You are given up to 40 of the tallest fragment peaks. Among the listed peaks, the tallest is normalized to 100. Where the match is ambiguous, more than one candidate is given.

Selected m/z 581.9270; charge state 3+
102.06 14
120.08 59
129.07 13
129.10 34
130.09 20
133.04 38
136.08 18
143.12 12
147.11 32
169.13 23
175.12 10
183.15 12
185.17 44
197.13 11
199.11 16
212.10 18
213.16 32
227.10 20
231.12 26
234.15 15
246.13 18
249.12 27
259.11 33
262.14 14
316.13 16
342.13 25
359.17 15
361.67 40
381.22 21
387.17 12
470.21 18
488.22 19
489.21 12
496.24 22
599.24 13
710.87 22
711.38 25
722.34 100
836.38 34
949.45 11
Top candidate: EFGATEC[+57.0215]INPQ[+0.9840]DFSK, probability 99%
Elemental formula: C75H110N18O28S
Matched intensity: 65%
Backbone bonds with an ion: 6 of 14
From protein: Alcohol dehydrogenase class-3 (ADH5, P11766)
Position in protein: 234-248
Species: Homo sapiens
Measured neutral mass: 1742.759 Da
Order taken from the database: E1-I8, P10-Q11
Peak assignments:
102.06 a1
120.08 immonium F
129.07 internal GA
129.10 y1-H2O
130.09 y1-NH3
133.04 immonium C(cam)
147.11 y1
199.11 internal PQ[+0.9840]-CO
212.10 internal NP
227.10 internal PQ[+0.9840]
234.15 y2
249.12 a2
259.11 b2-H2O
316.13 b3-H2O
342.13 internal PQ[+0.9840]D
361.67 y6++
381.22 y3
387.17 b4-H2O
488.22 b5-H2O
496.24 y4
722.34 y6
836.38 y7

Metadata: Sample origin: Homo sapiens. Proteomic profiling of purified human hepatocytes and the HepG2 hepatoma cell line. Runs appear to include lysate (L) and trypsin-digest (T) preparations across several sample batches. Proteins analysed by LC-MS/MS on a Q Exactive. Conditions of this sample: method: Q Exactive, LC-MS/MS. Proteolysis: trypsin. Which fragmentation method? HCD.